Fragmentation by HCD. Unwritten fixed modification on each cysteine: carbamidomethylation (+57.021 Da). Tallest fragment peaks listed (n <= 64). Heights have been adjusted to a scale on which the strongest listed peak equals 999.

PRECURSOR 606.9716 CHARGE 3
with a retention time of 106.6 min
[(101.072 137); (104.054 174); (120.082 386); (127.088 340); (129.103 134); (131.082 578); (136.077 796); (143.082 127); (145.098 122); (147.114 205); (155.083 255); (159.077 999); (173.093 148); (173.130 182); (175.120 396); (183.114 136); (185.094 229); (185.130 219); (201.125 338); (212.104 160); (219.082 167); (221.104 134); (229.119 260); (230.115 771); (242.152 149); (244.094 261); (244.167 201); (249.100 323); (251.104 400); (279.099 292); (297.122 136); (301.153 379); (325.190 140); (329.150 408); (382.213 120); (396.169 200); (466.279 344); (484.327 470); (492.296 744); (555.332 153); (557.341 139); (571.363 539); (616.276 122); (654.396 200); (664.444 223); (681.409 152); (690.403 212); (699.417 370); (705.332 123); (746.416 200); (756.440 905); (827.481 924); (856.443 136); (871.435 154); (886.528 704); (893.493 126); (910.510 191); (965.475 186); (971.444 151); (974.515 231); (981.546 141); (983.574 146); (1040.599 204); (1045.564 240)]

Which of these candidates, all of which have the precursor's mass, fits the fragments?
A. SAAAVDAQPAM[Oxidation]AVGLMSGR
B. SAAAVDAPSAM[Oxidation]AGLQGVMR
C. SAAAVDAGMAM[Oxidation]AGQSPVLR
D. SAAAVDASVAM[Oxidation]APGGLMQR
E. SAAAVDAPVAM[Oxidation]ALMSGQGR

Option C. Matched b and y ions stand at 4 for A, 4 for B, 11 for C, 4 for D and 4 for E.

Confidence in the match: 0.95
Peak labels: 159.08 -> b2 | 827.48 -> y8 | 756.44 -> y7 | 230.12 -> b3 | 131.08 -> a2 | 571.36 -> y5 | 484.33 -> y4 | 175.12 -> y1 | 301.15 -> b4 | 699.42 -> y6 | 244.09 -> DAG internal | 1045.56 -> y10 | 974.52 -> y9 | 910.51 -> y9-CH4SO | 104.05 -> immonium M | 212.10 -> b3-H2O | 681.41 -> y6-H2O | 242.15 -> AAV internal | 101.07 -> immonium Q | 382.21 -> b5-H2O